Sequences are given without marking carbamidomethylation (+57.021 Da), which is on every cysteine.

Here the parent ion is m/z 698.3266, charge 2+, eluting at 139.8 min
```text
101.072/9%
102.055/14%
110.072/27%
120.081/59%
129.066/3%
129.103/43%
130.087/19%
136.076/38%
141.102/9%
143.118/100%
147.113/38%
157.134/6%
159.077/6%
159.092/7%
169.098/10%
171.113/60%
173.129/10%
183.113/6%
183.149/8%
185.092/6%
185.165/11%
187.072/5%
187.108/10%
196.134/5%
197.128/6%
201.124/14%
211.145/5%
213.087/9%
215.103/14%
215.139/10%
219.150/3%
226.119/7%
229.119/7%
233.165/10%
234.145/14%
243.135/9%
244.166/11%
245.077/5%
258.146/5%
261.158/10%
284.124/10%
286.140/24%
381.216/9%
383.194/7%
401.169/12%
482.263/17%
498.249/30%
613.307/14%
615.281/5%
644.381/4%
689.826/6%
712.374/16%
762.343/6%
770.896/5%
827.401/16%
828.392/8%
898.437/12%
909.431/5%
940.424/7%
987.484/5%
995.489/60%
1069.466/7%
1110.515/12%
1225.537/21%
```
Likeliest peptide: GLDDPADVMTFSK 0.99
Chemical formula: C60H94N14O22S | Backbone bonds with an ion: 11 of 12 | Taxon: Homo sapiens | Precursor neutral mass: 1394.639 Da
Peaks accounted for: 143.118 a2+, 171.113 b2+, 995.489 y9+, 120.081 immonium F, 129.103 y1-H2O+, 147.113 y1+, 498.249 y9++, 286.140 b3+, 1225.537 y11+, 130.087 y1-NH3+, 482.263 y4+, 827.401 y7+, 712.374 y6+, 201.124 int LD-CO, 234.145 y2+, 215.103 int DV, 613.307 y5+, 898.437 y8+, 401.169 b4+, 1110.515 y10+, 187.108 int DV-CO, 284.124 int DPA, 169.098 int PA, 381.216 y3+, 213.087 int DP, 141.102 int PA-CO, 229.119 int LD, 383.194 int PADV, 159.077 int AD-CO, 185.092 int DP-CO, 258.146 a3+, 615.281 int PADVMT, 187.072 int AD

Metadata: The sample analysed here came from Homo sapiens. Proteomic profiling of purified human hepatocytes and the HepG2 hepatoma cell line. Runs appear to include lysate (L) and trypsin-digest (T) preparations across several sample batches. Experimental condition: method: Q Exactive, LC-MS/MS. Frag. method: HCD.